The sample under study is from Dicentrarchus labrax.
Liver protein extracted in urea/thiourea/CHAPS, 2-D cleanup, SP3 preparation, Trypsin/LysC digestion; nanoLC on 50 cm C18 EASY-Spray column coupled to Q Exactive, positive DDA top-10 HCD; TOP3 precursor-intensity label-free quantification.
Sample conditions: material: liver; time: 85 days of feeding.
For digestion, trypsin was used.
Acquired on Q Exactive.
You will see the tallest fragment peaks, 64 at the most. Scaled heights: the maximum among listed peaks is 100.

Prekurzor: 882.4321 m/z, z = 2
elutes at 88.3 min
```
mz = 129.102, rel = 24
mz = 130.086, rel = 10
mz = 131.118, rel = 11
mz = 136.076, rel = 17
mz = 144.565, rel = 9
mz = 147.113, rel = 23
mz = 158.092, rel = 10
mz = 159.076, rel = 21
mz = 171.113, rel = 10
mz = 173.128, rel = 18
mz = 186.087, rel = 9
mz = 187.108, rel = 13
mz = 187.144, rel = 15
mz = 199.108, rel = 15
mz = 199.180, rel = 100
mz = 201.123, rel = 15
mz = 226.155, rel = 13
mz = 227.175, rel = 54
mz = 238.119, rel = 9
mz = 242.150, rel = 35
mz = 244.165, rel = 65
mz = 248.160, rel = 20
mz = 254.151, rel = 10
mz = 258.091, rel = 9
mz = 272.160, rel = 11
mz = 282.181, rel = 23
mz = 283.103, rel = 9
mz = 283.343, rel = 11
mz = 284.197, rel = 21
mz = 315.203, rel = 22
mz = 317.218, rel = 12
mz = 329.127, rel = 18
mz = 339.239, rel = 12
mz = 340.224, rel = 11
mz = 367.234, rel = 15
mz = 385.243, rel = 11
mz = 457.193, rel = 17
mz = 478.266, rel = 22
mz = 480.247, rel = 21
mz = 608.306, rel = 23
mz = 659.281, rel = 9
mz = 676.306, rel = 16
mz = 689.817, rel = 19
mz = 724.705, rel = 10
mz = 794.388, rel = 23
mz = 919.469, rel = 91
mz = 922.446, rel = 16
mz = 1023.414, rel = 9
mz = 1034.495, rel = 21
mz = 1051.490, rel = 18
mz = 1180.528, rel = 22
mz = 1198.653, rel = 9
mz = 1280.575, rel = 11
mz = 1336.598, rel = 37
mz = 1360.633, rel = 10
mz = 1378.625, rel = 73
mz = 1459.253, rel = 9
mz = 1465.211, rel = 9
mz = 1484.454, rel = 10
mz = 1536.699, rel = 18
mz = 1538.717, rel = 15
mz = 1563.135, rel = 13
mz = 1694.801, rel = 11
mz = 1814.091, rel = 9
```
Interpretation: VSLQGNMDPC(+57.02)ALYAPK
Confidence in the match: 0.90
Modifications: carbamidomethylation on C10 | Chemical formula: C76H122N20O24S2 | Monoisotopic mass: 1762.8382 Da | Precursor error: +6.5 ppm | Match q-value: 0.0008 | Protein: Uroporphyrinogen decarboxylase (urod, A0A8C4GTP4) | Residues: 301-316 | Order not fixed by the main ion series: V1-S2, L3-Q4, G5-M7, P9-L12
Assigned peaks:
```
mz = 129.102, rel = 24, id = y1-H2O
mz = 130.086, rel = 10, id = y1-NH3
mz = 131.118, rel = 11, id = ?
mz = 136.076, rel = 17, id = immonium Y
mz = 144.565, rel = 9, id = ?
mz = 147.113, rel = 23, id = y1
mz = 158.092, rel = 10, id = ?
mz = 159.076, rel = 21, id = ?
mz = 171.113, rel = 10, id = ?
mz = 173.128, rel = 18, id = ?
mz = 186.087, rel = 9, id = ?
mz = 187.108, rel = 13, id = b2
mz = 187.144, rel = 15, id = ?
mz = 199.108, rel = 15, id = ?
mz = 199.180, rel = 100, id = ?
mz = 201.123, rel = 15, id = ?
mz = 226.155, rel = 13, id = y2-H2O
mz = 227.175, rel = 54, id = ?
mz = 238.119, rel = 9, id = ?
mz = 242.150, rel = 35, id = ?
mz = 244.165, rel = 65, id = y2
mz = 248.160, rel = 20, id = ?
mz = 254.151, rel = 10, id = ?
mz = 258.091, rel = 9, id = ?
mz = 272.160, rel = 11, id = ?
mz = 282.181, rel = 23, id = b3-H2O
mz = 283.103, rel = 9, id = ?
mz = 283.343, rel = 11, id = ?
mz = 284.197, rel = 21, id = ?
mz = 315.203, rel = 22, id = y3
mz = 317.218, rel = 12, id = ?
mz = 329.127, rel = 18, id = int PC(+57.02)A
mz = 339.239, rel = 12, id = ?
mz = 340.224, rel = 11, id = ?
mz = 367.234, rel = 15, id = ?
mz = 385.243, rel = 11, id = ?
mz = 457.193, rel = 17, id = ?
mz = 478.266, rel = 22, id = y4
mz = 480.247, rel = 21, id = ?
mz = 608.306, rel = 23, id = ?
mz = 659.281, rel = 9, id = ?
mz = 676.306, rel = 16, id = ?
mz = 689.817, rel = 19, id = ?
mz = 724.705, rel = 10, id = ?
mz = 794.388, rel = 23, id = ?
mz = 919.469, rel = 91, id = y8
mz = 922.446, rel = 16, id = ?
mz = 1023.414, rel = 9, id = ?
mz = 1034.495, rel = 21, id = y9
mz = 1051.490, rel = 18, id = ?
mz = 1180.528, rel = 22, id = ?
mz = 1198.653, rel = 9, id = ?
mz = 1280.575, rel = 11, id = ?
mz = 1336.598, rel = 37, id = y12
mz = 1360.633, rel = 10, id = ?
mz = 1378.625, rel = 73, id = ?
mz = 1459.253, rel = 9, id = ?
mz = 1465.211, rel = 9, id = ?
mz = 1484.454, rel = 10, id = ?
mz = 1536.699, rel = 18, id = ?
mz = 1538.717, rel = 15, id = ?
mz = 1563.135, rel = 13, id = ?
mz = 1694.801, rel = 11, id = ?
mz = 1814.091, rel = 9, id = ?
```
Likely co-fragmented peptide: LLGTPTEEQWQTMTK [z=2] - b2 227.18, y2 248.16, b3 284.20, b4 385.24, y4 480.25, y5 608.31, y6 794.39, y7 922.45, y8 1051.49, y9 1180.53, y11 1378.63, y13 1536.70